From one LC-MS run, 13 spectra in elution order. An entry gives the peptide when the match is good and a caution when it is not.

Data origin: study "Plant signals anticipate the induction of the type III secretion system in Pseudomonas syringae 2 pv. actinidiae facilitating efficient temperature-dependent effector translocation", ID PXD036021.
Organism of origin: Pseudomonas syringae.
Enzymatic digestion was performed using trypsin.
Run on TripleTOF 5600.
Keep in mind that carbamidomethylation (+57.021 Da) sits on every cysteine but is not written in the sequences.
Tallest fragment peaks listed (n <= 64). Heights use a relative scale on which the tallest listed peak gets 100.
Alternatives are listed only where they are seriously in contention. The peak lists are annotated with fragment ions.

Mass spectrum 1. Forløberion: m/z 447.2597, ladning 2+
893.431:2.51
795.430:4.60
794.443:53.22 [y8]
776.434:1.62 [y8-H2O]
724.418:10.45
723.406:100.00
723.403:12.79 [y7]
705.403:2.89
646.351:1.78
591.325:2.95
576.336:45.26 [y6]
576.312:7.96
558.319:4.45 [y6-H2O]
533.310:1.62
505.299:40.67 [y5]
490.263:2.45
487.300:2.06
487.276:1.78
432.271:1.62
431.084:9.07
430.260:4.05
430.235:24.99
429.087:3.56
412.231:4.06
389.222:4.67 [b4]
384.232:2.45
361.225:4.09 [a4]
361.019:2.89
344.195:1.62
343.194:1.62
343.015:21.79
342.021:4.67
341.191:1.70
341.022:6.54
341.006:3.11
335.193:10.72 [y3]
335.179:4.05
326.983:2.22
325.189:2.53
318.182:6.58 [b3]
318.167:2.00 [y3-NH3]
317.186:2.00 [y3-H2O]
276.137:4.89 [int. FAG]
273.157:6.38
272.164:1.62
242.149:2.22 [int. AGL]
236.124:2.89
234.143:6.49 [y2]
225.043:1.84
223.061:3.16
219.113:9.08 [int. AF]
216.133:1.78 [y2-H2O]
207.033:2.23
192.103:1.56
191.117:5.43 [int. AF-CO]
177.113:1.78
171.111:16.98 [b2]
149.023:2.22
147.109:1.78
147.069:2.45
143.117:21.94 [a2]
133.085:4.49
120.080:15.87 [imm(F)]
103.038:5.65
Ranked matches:
  VAFAGLTSK	0.99

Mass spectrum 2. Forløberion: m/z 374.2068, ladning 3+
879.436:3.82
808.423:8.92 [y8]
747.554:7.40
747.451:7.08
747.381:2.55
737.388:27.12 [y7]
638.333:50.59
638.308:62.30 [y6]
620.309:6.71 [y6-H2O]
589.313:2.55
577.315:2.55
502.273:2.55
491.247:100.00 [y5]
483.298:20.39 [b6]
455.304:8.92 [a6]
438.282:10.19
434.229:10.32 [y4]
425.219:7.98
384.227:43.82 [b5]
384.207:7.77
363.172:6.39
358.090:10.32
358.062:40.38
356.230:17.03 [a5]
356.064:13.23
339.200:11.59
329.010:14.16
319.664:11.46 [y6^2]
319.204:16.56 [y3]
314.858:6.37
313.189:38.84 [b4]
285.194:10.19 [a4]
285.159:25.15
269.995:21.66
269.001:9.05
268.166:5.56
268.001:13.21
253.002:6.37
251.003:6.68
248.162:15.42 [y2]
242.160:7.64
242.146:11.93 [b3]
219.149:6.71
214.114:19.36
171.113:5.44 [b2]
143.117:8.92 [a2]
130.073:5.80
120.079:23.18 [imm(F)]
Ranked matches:
  AVAAAVFGDATK	0.99

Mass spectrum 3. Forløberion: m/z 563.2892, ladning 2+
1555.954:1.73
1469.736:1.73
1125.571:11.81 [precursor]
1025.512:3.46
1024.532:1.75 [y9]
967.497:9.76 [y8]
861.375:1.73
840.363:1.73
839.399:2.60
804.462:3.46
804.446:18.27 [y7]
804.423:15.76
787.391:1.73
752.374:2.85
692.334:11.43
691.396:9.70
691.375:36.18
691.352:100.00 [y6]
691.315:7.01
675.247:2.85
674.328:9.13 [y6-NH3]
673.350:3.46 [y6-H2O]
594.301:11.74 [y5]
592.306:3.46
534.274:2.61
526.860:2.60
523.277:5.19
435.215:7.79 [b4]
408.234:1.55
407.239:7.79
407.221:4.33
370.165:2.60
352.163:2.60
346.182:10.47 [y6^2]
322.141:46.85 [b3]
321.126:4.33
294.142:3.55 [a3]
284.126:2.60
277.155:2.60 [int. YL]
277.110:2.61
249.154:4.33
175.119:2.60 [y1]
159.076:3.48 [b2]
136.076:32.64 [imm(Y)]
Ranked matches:
  TGYLPANSFR	0.99

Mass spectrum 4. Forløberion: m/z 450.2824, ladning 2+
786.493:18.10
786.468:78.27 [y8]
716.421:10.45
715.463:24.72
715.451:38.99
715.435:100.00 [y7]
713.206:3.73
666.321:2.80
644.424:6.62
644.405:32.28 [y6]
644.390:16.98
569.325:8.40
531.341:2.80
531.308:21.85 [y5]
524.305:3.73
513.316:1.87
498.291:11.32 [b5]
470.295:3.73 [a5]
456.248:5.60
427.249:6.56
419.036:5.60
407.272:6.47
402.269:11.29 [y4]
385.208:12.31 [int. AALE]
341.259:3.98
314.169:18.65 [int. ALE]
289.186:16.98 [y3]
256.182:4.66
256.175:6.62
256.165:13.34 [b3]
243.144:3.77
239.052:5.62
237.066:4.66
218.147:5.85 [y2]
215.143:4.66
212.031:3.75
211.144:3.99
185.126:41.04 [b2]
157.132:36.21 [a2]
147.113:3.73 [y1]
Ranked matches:
  LAALEIAAK	0.99

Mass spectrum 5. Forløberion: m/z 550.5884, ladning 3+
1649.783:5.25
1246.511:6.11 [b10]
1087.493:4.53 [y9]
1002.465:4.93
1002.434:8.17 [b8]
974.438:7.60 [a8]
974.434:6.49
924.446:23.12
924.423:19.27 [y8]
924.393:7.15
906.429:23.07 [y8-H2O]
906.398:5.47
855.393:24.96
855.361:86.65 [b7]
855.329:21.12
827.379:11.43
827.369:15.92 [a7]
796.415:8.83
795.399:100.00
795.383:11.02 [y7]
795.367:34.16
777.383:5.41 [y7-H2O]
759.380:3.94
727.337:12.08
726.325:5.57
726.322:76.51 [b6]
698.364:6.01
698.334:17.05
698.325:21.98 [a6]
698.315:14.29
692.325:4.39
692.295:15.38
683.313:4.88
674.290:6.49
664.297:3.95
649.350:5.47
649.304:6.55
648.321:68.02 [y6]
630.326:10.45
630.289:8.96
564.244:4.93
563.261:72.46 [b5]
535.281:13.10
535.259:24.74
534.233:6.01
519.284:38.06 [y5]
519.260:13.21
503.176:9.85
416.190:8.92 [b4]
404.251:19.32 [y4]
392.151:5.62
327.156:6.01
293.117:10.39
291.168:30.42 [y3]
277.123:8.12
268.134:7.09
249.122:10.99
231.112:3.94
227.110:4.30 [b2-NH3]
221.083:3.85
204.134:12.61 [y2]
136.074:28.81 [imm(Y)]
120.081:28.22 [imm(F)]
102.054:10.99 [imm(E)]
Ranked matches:
  SRDGFYEFEDLSGK	0.80
  SRDGFYEFEDISGK	0.15

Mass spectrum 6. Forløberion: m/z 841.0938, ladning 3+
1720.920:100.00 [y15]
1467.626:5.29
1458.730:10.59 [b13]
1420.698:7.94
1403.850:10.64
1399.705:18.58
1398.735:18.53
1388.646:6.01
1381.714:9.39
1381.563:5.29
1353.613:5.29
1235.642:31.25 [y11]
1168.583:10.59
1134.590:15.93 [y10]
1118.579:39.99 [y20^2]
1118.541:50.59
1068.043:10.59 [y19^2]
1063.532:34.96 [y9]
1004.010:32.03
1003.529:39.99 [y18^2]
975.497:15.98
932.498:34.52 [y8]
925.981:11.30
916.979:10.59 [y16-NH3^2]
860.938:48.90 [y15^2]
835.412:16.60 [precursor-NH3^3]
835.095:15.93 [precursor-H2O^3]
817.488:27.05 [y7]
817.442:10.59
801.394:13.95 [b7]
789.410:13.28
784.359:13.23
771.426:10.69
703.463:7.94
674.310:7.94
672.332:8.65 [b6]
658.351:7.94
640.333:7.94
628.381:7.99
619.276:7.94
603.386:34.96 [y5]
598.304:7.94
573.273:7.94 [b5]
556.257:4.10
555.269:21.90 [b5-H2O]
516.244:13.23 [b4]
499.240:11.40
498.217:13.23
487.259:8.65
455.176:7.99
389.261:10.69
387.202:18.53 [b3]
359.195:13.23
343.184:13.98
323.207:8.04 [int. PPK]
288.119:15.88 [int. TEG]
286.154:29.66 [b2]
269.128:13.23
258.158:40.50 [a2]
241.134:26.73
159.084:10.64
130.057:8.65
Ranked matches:
  WVTEGVEPPKYTAMDDVTLITR	0.99

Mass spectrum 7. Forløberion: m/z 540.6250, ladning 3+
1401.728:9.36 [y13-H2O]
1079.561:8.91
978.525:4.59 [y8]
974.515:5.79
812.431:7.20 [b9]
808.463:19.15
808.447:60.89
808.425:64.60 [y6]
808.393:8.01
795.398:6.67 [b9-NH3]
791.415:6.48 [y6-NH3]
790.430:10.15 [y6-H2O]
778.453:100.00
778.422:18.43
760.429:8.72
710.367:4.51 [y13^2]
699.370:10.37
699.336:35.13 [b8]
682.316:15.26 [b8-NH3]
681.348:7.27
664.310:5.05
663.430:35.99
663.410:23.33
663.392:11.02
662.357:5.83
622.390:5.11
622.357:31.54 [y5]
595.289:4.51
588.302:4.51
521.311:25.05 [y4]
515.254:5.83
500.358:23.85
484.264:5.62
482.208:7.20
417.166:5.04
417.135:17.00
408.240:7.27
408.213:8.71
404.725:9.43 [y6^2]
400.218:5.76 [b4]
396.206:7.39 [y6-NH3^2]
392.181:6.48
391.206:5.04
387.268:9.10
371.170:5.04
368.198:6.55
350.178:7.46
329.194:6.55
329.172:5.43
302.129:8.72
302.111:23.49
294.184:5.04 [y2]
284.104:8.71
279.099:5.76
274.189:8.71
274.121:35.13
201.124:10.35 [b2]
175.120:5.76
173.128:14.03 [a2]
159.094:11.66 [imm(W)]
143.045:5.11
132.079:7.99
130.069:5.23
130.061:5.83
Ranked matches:
  SLQAGANGIWTLNFK	0.99

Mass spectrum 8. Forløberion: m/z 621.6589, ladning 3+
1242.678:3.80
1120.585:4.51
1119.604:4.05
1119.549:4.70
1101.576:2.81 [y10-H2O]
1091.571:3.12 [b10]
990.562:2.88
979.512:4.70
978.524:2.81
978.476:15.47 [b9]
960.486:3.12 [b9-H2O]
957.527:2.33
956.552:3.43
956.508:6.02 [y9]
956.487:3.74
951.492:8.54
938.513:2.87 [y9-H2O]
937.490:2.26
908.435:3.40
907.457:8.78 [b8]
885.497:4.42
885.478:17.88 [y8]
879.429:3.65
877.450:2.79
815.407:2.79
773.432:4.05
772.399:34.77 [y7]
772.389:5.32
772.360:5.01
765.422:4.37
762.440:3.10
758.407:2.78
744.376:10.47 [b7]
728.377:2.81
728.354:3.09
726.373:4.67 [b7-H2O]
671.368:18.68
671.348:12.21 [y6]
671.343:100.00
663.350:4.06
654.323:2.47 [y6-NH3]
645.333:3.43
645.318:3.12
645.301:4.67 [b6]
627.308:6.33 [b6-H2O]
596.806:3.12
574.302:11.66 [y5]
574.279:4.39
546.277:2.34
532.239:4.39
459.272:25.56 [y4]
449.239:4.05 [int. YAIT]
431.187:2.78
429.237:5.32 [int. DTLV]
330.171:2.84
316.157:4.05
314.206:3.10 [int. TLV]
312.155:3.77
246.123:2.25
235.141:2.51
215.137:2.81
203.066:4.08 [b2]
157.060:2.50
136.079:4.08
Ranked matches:
  SDIDTLVYAITPDANVR	0.99

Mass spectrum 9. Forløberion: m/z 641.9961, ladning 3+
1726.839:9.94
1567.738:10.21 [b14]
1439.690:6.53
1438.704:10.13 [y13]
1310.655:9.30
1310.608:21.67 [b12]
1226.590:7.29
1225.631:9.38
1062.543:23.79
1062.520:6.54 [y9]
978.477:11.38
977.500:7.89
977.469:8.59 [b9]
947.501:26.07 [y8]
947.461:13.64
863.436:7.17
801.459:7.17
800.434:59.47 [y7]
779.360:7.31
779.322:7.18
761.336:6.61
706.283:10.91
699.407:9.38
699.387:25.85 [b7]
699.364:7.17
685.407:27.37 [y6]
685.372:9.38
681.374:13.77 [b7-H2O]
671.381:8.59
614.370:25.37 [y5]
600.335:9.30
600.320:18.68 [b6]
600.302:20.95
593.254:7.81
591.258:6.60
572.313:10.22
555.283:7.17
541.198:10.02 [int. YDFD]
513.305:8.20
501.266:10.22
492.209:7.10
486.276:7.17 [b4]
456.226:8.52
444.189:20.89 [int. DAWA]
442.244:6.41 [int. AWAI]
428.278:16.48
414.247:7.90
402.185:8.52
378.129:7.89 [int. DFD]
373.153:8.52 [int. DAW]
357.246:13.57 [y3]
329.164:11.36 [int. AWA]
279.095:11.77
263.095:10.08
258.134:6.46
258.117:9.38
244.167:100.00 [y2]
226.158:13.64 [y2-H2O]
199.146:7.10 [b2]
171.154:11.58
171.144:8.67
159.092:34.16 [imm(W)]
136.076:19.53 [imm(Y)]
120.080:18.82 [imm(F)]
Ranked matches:
  VVWTGGVYDFDAWAIPK	0.99

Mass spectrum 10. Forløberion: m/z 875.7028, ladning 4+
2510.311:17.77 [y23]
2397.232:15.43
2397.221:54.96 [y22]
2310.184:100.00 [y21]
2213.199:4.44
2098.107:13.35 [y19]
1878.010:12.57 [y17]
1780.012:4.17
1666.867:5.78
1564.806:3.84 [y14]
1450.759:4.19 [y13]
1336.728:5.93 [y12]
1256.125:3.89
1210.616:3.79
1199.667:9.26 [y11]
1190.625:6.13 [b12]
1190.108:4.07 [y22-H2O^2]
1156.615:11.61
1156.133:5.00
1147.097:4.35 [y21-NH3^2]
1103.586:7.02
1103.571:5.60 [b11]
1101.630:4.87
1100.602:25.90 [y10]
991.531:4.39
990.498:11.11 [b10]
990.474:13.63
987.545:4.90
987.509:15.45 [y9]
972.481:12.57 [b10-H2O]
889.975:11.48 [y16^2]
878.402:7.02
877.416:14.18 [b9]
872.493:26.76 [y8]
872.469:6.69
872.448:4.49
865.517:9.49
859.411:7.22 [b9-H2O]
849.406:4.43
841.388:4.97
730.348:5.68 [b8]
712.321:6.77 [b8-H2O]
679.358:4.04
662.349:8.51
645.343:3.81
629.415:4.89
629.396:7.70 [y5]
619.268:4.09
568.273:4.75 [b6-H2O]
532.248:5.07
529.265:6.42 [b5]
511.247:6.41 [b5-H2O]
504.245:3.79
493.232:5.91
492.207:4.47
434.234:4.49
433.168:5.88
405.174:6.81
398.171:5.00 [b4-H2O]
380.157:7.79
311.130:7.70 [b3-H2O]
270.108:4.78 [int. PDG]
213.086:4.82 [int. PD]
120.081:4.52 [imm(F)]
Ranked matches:
  EAQSLGSGFIISPDGYVLTNNHVIDGADEILVR	0.99

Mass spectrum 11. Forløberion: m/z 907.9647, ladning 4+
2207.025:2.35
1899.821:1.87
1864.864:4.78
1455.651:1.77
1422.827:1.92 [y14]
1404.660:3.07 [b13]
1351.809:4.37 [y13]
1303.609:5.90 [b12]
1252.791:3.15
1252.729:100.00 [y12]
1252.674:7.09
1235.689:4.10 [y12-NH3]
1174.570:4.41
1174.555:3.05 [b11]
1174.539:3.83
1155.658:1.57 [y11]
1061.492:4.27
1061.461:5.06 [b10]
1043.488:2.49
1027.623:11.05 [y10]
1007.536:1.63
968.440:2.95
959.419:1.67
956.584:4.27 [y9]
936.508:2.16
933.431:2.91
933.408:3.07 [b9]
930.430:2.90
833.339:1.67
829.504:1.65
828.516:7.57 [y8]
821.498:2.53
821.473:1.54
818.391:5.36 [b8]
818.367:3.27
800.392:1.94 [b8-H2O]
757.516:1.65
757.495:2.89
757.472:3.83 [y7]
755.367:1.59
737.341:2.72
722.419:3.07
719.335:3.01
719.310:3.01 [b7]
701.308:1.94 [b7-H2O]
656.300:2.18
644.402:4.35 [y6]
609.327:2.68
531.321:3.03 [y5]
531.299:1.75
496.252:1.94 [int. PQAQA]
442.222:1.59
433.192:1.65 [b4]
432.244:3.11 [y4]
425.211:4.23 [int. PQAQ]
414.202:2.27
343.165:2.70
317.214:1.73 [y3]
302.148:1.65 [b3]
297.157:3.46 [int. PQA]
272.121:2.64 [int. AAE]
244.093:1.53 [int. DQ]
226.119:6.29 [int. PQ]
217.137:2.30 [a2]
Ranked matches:
  MLGMGTQVDQLETSMNQAAEAAVPQAQALLVDAVK	0.99

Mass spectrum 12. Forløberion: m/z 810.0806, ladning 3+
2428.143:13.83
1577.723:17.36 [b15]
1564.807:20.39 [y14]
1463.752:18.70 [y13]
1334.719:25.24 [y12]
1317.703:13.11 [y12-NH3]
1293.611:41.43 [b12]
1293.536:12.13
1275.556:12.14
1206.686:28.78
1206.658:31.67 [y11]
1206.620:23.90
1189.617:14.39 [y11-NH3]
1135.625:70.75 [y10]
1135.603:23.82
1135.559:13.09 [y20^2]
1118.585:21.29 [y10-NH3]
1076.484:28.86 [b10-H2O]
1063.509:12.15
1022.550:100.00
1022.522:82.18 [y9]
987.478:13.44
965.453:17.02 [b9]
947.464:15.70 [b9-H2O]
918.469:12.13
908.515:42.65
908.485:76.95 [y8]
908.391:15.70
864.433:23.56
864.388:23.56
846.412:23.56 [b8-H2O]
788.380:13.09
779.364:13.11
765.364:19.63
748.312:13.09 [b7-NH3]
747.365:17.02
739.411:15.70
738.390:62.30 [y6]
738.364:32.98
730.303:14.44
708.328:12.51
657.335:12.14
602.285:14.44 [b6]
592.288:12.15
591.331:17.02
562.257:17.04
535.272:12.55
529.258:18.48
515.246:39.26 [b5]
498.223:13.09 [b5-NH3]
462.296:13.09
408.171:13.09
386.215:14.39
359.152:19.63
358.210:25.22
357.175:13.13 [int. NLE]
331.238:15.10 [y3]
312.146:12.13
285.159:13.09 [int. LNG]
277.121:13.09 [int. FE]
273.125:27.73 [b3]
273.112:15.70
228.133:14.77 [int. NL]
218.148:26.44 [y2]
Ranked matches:
  SANLESYVTEQALNGLFEMIAK	0.99

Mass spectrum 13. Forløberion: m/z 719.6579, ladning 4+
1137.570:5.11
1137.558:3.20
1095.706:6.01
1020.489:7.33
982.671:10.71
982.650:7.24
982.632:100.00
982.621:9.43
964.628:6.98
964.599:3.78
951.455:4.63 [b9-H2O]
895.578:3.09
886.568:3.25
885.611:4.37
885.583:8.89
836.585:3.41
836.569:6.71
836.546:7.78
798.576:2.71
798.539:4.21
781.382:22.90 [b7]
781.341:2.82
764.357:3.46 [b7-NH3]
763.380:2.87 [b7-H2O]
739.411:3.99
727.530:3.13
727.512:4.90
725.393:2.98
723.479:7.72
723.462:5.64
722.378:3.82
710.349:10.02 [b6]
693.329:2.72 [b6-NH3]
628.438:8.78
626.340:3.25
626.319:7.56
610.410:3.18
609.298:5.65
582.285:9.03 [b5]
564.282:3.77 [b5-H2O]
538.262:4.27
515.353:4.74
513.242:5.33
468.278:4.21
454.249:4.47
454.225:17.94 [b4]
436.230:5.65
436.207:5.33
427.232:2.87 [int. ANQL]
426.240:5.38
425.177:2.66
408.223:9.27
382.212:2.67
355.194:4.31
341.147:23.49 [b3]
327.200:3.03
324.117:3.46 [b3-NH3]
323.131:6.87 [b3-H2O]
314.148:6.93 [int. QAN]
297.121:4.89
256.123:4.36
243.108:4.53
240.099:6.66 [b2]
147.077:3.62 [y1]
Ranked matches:
  [Gln->pyro-Glu]-QQTLQQASTSILAQANQLPSAVLKLLQ	0.90